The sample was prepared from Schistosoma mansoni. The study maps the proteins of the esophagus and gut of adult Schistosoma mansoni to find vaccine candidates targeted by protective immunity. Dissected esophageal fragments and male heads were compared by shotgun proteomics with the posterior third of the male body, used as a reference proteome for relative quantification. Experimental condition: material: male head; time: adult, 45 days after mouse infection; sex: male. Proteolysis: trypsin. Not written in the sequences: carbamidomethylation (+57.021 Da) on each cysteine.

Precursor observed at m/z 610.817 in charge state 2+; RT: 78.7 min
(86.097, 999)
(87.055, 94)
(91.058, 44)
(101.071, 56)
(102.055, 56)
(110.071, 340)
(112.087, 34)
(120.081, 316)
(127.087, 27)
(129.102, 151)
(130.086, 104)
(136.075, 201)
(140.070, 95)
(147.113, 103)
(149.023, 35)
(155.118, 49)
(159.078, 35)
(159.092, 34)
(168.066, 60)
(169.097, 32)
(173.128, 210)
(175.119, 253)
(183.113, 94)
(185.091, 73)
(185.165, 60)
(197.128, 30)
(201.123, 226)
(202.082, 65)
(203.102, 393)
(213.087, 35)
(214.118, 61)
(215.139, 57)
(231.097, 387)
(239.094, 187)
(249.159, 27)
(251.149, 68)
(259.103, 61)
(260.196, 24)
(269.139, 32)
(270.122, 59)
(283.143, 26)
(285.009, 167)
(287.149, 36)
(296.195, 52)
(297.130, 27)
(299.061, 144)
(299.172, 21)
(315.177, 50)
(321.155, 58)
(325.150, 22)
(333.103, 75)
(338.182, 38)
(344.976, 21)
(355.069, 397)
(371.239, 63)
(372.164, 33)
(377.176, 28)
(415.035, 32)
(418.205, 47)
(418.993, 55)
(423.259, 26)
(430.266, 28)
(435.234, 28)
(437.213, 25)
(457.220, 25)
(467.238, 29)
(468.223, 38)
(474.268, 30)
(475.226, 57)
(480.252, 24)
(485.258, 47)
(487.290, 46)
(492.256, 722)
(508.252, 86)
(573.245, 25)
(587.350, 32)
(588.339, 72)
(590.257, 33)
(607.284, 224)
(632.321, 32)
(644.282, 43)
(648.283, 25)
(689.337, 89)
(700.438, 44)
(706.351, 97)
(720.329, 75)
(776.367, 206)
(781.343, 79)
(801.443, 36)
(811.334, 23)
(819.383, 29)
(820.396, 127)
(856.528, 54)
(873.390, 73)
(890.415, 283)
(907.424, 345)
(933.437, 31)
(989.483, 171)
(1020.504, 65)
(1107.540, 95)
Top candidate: LSLSNVDGPYR (secure, 99%)
PTMs: none
Chemical formula: C53H85N15O18
Monoisotopic mass: 1219.6197 Da
Bonds covered: 10 of 10
Protein match: Putative leucine-rich transmembrane proteins (A0A3Q0KPC2)
Protein positions: 116-126
Protein's organism: Schistosoma mansoni
Observed mass: 1219.619 Da
Residues the ladder does not order: none
Assigned peaks: 86.097 -> immonium L/I, 492.256 -> y4, 907.424 -> y8, 175.119 -> y1, 201.123 -> b2, 607.284 -> y5, 173.128 -> a2, 136.075 -> immonium Y, 820.396 -> y7, 706.351 -> y6, 1107.540 -> y10, 183.113 -> b2-H2O, 87.055 -> immonium N, 1020.504 -> y9, 202.082 -> internal SN, 214.118 -> internal NV, 321.155 -> y2-NH3, 475.226 -> y4-NH3, 296.195 -> b3-H2O, 418.205 -> y3-NH3, 338.182 -> y2, 112.087 -> immonium R-NH3, 590.257 -> y5-NH3, 435.234 -> y3